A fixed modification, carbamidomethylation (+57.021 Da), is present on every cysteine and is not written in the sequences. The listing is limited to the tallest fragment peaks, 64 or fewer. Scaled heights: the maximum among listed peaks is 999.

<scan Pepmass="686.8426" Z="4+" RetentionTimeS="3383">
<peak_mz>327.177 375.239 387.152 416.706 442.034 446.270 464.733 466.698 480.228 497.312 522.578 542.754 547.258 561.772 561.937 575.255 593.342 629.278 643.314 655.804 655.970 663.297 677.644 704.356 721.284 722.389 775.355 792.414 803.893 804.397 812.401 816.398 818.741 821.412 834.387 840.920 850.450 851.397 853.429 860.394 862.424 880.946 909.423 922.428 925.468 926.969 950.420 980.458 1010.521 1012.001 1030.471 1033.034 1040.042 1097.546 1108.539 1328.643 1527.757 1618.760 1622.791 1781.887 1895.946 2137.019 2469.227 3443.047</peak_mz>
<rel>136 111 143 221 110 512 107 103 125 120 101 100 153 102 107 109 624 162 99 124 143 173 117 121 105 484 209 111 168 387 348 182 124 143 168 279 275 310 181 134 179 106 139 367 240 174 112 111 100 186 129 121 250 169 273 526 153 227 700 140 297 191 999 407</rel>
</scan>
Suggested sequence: YITDMGGIAVTPSIPEVQQEFASLR with a sodium ion in place of a proton (+21.982 Da); the site is not settled (uncertain, 40%)
Assignments: y3 375.24, y4 446.27, y5 593.34, y6 722.39, y7 850.45, y14 1622.79, y15^2 862.42, b8 851.40, b9 922.43, y15-H2O^2 853.43

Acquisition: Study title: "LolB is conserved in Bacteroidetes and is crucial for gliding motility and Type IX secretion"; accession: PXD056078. Origin (species): Flavobacterium johnsoniae. Protease used: trypsin. The measurements were made on timsTOF Pro.